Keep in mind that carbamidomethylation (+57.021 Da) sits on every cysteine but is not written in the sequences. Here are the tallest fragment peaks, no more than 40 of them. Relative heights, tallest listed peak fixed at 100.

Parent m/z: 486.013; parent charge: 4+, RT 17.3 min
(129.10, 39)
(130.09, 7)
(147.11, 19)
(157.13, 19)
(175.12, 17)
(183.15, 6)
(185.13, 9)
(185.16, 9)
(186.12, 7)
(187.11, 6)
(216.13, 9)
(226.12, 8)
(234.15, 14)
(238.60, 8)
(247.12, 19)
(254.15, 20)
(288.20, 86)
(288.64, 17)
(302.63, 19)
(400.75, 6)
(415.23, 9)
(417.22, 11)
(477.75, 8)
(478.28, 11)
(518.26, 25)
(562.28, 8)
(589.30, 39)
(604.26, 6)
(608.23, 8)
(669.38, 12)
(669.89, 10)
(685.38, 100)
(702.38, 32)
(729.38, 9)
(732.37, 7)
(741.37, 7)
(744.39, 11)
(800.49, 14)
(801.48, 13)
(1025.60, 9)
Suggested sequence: HSHNQPSKPQPGSVLLSK
ID confidence: 0.90
Mods: none
Calculated monoisotopic mass: 1940.0228 Da
Backbone bonds with an ion: 7 of 17
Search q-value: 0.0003
Protein: CWF19-like protein 1 homolog (cwf-19L1, O16216)
Position in protein: 160-177
Order not shown by the fragments: H1-N4, P6-K8, P9-Q10, P11-V14
Fragment assignments: 147.11 -> y1 | 234.15 -> y2 | 800.49 -> y8 | 400.75 -> y8(2+) | 1025.60 -> y10 | 669.38 -> y13(2+) | 238.60 -> b4(2+) | 604.26 -> b5 | 302.63 -> b5(2+) | 741.37 -> b14(2+) | 129.10 -> y1-H2O | 130.09 -> y1-NH3 | 216.13 -> y2-H2O | 562.28 -> b10-H2O(2+) | 732.37 -> b14-H2O(2+)

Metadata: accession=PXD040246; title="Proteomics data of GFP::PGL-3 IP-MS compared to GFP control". Sample: Caenorhabditis elegans. Conditions of this sample: material: embryos; treatment: heat stress (26 °C); extract: GFP-Trap immunoprecipitation. The enzyme used for digestion was trypsin. The instrument was Orbitrap Exploris 480, and the fragmentation method was HCD.